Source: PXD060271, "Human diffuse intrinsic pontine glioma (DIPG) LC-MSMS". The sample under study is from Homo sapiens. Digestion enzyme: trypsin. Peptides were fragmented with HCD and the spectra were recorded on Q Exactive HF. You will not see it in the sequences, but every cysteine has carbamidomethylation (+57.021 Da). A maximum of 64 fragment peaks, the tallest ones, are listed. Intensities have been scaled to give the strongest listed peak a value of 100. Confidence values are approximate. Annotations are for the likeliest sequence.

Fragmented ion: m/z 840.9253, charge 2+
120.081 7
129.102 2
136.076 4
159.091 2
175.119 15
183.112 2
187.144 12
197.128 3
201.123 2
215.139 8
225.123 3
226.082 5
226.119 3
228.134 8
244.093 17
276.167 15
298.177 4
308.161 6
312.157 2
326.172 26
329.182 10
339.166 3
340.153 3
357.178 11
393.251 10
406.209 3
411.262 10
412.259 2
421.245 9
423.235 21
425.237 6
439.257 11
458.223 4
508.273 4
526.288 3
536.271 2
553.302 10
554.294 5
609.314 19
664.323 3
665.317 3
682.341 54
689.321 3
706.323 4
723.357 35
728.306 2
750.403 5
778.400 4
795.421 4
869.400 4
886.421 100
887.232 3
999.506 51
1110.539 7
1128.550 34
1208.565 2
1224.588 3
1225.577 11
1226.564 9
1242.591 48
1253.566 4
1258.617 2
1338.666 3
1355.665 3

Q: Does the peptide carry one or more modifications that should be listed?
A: Yes. Reportable: cyclisation to pyroglutamate on the N-terminus.

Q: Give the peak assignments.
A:
* 175.119 = y(1)
* 276.167 = y(2)
* 423.235 = y(3)
* 609.314 = y(4)
* 723.357 = y(5)
* 886.421 = y(6)
* 999.506 = y(7)
* 1128.550 = y(8)
* 1242.591 = y(9)
* 1355.665 = y(10)
* 225.123 = b(2)
* 326.172 = b(3)
* 439.257 = b(4)
* 553.302 = b(5)
* 682.341 = b(6)
* 795.421 = b(7)
* 1258.617 = b(10)
* 406.209 = y(3)-NH3
* 869.400 = y(6)-NH3
* 1110.539 = y(8)-H2O
* 1224.588 = y(9)-H2O
* 308.161 = b(3)-H2O
* 421.245 = b(4)-H2O
* 536.271 = b(5)-NH3
* 665.317 = b(6)-NH3
* 778.400 = b(7)-NH3
* 197.128 = a(2)
* 298.177 = a(3)
* 411.262 = a(4)
* 187.144 = int LT-CO
* 215.139 = int LT
* 226.082 = int NE-H2O
* 228.134 = int LN
* 244.093 = int NE
* 329.182 = int TLN
* 339.166 = int LNE-H2O
* 357.178 = int LNE
* 458.223 = int TLNE
* 120.081 = imm(F)
* 136.076 = imm(Y)
* 159.091 = imm(W)

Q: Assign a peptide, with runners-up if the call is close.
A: (pyro)-QLTLNEIYNWFTR
Estimated confidence: confident, 99%

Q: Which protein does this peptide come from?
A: Forkhead box protein P4 (FOXP4, Q8IVH2), residues 487 to 499 (other genes whose proteins hold it: 1).

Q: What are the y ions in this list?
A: y1, y2, y3, y4, y5, y6, y7, y8, y9 and y10.

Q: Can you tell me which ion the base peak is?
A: The peak at m/z 886.421 is y(6): the last 6 residues (YNWFTR), charge 1+.

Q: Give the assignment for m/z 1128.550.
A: The peak at m/z 1128.550 is assigned to y(8), which represents the last 8 residues (EIYNWFTR), charge 1+.